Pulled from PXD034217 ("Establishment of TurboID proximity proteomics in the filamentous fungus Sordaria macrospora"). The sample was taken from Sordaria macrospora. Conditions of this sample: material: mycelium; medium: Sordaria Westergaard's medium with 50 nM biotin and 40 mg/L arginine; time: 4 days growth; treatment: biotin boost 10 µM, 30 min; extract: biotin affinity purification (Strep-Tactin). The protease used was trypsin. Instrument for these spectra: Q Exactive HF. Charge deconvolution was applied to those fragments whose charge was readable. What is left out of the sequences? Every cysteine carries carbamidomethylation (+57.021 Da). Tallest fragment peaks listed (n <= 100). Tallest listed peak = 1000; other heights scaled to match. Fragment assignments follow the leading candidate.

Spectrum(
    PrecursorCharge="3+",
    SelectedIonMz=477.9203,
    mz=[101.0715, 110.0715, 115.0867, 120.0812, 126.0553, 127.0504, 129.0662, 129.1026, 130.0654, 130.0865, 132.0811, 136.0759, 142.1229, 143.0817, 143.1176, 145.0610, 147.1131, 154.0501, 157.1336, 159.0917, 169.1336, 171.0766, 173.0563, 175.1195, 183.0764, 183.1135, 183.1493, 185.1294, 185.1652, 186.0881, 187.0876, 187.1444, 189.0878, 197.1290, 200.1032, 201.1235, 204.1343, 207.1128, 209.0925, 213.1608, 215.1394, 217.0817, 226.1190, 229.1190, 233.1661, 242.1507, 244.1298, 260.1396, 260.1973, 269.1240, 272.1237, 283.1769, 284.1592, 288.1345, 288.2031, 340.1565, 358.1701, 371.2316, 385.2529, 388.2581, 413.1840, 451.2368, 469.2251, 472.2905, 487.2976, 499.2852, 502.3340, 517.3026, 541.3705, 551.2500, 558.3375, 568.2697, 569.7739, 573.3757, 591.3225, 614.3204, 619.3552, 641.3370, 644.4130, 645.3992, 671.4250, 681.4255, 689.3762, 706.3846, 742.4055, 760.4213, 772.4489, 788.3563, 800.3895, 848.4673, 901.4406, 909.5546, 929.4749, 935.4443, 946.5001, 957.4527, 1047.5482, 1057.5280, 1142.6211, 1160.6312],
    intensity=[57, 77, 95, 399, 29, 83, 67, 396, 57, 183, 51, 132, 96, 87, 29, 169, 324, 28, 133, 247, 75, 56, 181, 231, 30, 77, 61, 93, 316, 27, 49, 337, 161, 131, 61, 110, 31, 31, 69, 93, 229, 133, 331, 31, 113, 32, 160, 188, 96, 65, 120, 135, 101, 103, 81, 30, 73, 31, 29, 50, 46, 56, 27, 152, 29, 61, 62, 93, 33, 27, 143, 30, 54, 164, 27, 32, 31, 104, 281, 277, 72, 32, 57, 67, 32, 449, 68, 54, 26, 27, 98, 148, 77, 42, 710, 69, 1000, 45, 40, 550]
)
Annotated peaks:
y1 +K 147.11
y2 +I 260.20
y3 +Q 388.26
y4 +E 517.30
y5 +K 645.40
y6 +D 760.42
y7 +W 946.50
y8 +T 1047.55
y9 +I 1160.63
b2 +DG 173.06
b3 +V 272.12
y1-H2O 129.10
y1-NH3 130.09
y3-NH3 371.23
y4-H2O 499.29
y6-H2O 742.41
y7-NH3 929.47
y9-H2O 1142.62
a2 145.06
a3 244.13
immonium Q 101.07
immonium W 159.09
Possible identities:
  DGVITWDKEQIK 0.99
Monoisotopic mass: 1430.7405 Da; Matched intensity: 42%; Bond coverage: 10 of 11; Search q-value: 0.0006; Taxon: Sordaria macrospora; Measured neutral mass: 1430.739 Da; Order not fixed by the main ion series: D1-G2